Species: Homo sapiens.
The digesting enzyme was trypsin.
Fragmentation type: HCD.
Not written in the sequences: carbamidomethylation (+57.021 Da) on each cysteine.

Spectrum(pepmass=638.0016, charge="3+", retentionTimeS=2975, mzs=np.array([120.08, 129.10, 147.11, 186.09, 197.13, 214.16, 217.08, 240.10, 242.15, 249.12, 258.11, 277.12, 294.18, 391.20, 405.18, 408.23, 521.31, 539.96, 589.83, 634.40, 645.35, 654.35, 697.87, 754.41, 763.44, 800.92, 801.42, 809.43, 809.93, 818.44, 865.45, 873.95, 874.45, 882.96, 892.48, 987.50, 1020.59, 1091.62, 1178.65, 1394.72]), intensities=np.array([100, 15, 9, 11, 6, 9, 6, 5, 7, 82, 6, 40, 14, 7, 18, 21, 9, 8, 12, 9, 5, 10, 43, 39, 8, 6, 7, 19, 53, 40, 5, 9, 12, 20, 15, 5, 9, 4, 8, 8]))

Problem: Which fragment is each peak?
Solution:
y1 +K	147.11
y2 +F	294.18
y3 +N	408.23
y4 +I	521.31
y5 +L	634.40
y6 +E	763.44
y7 +E	892.48
y8 +K	1020.59
y9 +A	1091.62
y10 +S	1178.65
y10++	589.83
y11++ +E	654.35
y12 +S	1394.72
y12++	697.87
y13++ +L	754.41
y14++ +Q	818.44
y15++ +E	882.96
b2 +FE	277.12
b3 +Q	405.18
y1-H2O	129.10
y3-NH3	391.20
y11-H2O++	645.35
y14-H2O++	809.43
y14-NH3++	809.93
y15-H2O++	873.95
a2	249.12
internal-QL-CO	214.16
internal-SE	217.08
internal-EQ-H2O	240.10
internal-QL	242.15
internal-EQ	258.11
F immonium	120.08
y15-H2O++ iso1	874.45

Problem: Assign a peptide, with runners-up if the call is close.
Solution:
1) FEQLSESAKEELINFK (90%)

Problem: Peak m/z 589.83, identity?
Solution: m/z 589.83 = y10++; the last 10 residues (SAKEELINFK), charge 2+.

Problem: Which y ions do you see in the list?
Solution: y1, y2, y3, y4, y5, y6, y7, y8, y9, y10, y11, y12, y13, y14 and y15.

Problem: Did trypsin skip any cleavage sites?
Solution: The missed-cleavage count is 1, with no cut after K9.

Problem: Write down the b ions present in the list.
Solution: b2 and b3.